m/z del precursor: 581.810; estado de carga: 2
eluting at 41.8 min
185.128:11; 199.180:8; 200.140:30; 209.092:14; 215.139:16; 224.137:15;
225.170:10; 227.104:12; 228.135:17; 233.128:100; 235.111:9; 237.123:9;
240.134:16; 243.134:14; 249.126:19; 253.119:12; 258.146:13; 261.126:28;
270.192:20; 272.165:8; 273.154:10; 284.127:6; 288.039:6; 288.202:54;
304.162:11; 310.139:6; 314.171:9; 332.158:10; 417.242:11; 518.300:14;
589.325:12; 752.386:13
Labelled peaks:
288.202,y2
417.242,y3
518.300,y4
589.325,y5
752.386,y6
185.128,b2
314.171,b3
270.192,y2-H2O
332.158,internal-PYA
Proposed sequence: ALEPYATELR
Probability correct: 0.99
Modified residues: none
Calculated mass: 1161.6030 Da
Explained intensity: 28%
Backbone bonds with an ion: 7 of 9
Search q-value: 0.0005
Species: Anser cygnoides
Measured neutral mass: 1161.605 Da

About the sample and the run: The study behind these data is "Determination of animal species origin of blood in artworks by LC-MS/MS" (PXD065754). The proteins had been digested by trypsin. The measurements were made on timsTOF HT.